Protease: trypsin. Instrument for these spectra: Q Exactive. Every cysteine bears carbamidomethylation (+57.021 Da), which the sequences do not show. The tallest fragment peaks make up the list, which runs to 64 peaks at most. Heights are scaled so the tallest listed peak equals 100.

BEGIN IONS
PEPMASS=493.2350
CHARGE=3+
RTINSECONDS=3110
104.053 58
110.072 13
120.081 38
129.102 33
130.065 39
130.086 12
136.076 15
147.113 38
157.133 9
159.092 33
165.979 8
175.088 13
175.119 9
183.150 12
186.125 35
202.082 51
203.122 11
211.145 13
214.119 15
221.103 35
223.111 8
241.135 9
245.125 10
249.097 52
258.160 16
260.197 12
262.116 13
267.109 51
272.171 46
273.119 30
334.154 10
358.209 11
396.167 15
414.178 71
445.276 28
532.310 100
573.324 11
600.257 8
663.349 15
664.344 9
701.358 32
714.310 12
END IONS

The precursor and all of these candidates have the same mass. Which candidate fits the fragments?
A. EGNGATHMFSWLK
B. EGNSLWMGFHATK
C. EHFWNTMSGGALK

Candidate C: EHFWNTMSGGALK. The matched b and y ions number 2 for A, 1 for B and 8 for C.

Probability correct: 0.99
Fragment matches:
  104.053 imm. M
  110.072 imm. H
  120.081 imm. F
  129.102 y1-H2O
  130.086 y1-NH3
  147.113 y1
  159.092 imm. W
  202.082 internal-SGG
  249.097 b2-H2O
  260.197 y2
  267.109 b2
  273.119 internal-SGGA
  334.154 internal-FW
  396.167 b3-H2O
  414.178 b3
  445.276 y5
  532.310 y6
  600.257 b4
  663.349 y7